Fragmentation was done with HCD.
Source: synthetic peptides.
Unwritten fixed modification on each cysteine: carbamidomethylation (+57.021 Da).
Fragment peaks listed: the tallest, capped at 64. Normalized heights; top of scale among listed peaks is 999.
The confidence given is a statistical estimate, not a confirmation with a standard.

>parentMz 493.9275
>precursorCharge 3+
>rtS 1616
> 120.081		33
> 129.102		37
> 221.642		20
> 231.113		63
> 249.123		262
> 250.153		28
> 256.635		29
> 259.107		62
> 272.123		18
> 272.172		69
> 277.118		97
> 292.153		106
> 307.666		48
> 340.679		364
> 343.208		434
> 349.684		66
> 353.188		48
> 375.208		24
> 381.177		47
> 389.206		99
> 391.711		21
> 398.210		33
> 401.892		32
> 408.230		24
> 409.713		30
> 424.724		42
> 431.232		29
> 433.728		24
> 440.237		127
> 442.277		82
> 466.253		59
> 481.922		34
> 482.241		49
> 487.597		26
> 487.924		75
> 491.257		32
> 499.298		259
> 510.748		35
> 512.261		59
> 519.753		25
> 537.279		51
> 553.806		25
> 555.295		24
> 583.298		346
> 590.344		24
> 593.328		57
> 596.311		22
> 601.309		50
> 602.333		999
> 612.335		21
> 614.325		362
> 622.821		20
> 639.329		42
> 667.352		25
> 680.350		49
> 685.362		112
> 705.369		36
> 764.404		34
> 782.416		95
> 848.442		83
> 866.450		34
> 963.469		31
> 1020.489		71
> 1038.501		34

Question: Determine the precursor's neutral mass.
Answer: The expression (m/z − 1.00728) × 3 evaluates to 1478.761 Da.

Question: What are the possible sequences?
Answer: EFPRAPPADGVAPR
Confidence in the match: confident

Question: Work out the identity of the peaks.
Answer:
272.172	y2
343.208	y3
442.277	y4
221.642	y4^2
499.298	y5
250.153	y5^2
614.325	y6
307.666	y6^2
685.362	y7
782.416	y8
391.711	y8^2
440.237	y9^2
553.806	y11^2
602.333	y12^2
401.892	y12^3
277.118	b2
601.309	b5
349.684	b6^2
398.210	b7^2
866.450	b8
433.728	b8^2
1038.501	b10
519.753	b10^2
596.311	y6-H2O
667.352	y7-H2O
764.404	y8-H2O
431.232	y9-H2O^2
593.328	y12-H2O^2
259.107	b2-H2O
512.261	b4-H2O
256.635	b4-H2O^2
583.298	b5-H2O
292.153	b5-H2O^2
680.350	b6-H2O
340.679	b6-H2O^2
389.206	b7-H2O^2
848.442	b8-H2O
424.724	b8-H2O^2
963.469	b9-H2O
482.241	b9-H2O^2
1020.489	b10-H2O
510.748	b10-H2O^2
249.123	a2
487.924	p-H2O^3
272.123	internal DGV
381.177	internal PPAD
590.344	internal PRAPPA
120.081	imm. F